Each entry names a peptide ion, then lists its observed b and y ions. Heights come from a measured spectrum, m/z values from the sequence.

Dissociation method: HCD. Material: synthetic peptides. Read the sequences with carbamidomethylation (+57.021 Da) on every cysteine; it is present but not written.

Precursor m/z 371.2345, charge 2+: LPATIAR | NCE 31
175.12,68 y1;
211.14,106 b2;
230.65,6 y4++;
246.16,42 y2;
266.17,2 y5++;
282.18,18 b3;
314.69,999 y6++;
359.24,77 y3;
383.23,15 b4;
460.29,364 y4;
531.32,518 y5;
567.35,2 b6;
628.38,366 y6

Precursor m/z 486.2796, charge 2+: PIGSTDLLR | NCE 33
175.12,158 y1;
211.14,96 b2;
268.17,39 b3;
288.20,17 y2;
355.20,7 b4;
401.29,125 y3;
516.31,24 y4;
617.36,20 y5;
704.39,53 y6;
761.42,999 y7;
874.50,378 y8

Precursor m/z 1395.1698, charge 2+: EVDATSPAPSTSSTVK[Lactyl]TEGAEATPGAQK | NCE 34
229.12,57 b2;
275.17,73 y2;
344.15,66 b3;
415.18,40 b4;
500.28,999 y5;
601.33,136 y6;
603.26,71 b6;
672.37,109 y7;
801.41,104 y8;
872.45,44 y9;
929.47,160 y10;
1010.00,51 y20++;
1058.51,128 y11;
1059.49,54 b21++;
1159.56,175 y12;
1359.68,244 y13;
1733.86,65 y17

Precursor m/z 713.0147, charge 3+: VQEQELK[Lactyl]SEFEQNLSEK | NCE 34
147.11,360 y1;
228.13,672 b2;
276.16,149 y2;
357.18,238 b3;
363.19,651 y3;
476.27,202 y4;
485.24,152 b4;
590.31,356 y5;
614.28,428 b5;
710.34,197 b11++;
718.37,448 y6;
727.36,402 b6;
847.42,782 y7;
927.48,153 b7;
994.48,999 y8;
1123.53,274 y9;
1210.56,857 y10;
1410.67,99 y11

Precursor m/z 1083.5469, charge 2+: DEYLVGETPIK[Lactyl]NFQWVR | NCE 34
175.12,309 y1;
245.08,886 b2;
408.14,999 b3;
460.27,101 y3;
521.22,272 b4;
735.39,84 y5;
849.44,205 y6;
1049.55,210 y7;
1259.69,703 y9;
1360.74,263 y10;
1489.78,92 y11;
1546.80,677 y12;
1645.87,143 y13

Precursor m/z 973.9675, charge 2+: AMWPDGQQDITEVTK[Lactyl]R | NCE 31
175.12,645 y1;
203.08,182 b2;
375.24,140 y2;
389.16,53 b3;
476.28,492 y3;
486.22,52 b4;
517.28,14 y8++;
575.35,291 y4;
581.31,30 y9++;
645.34,8 y10++;
673.85,10 y11++;
704.39,174 y5;
731.36,6 y12++;
779.89,999 y13++;
786.32,19 b7;
805.44,601 y6;
872.93,423 y14++;
918.53,271 y7;
938.45,75 y15++;
1033.55,345 y8;
1142.49,3 b10;
1161.61,295 y9;
1289.67,81 y10;
1346.69,400 y11;
1461.72,129 y12;
1558.77,407 y13;
1744.85,19 y14

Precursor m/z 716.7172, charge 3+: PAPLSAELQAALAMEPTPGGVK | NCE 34
147.11,71 y1;
169.10,109 b2;
229.14,18 y5++;
246.18,25 y2;
266.15,29 b3;
303.20,38 y3;
328.19,71 y7++;
360.22,33 y4;
379.23,134 b4;
457.28,995 y5;
466.27,77 b5;
537.30,114 b6;
558.32,82 y6;
655.38,999 y7;
666.35,460 b7;
779.43,161 b8;
784.42,232 y8;
907.49,227 b9;
915.46,491 y9;
978.53,218 b10;
986.50,424 y10;
1049.56,463 b11;
1099.58,187 y11;
1162.65,42 b12;
1170.62,80 y12;
1233.68,39 b13;
1241.66,50 y13

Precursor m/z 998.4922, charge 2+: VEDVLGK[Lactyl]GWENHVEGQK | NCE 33
147.11,182 y1;
229.12,312 b2;
332.19,196 y3;
344.15,999 b3;
443.21,195 b4;
461.24,187 y4;
560.30,92 y5;
697.36,146 y6;
720.85,141 y12++;
777.39,76 y13++;
811.41,140 y7;
940.45,165 y8;
1126.53,162 y9;
1183.55,581 y10;
1383.67,171 y11;
1440.69,492 y12;
1535.75,90 b13;
1553.77,221 y13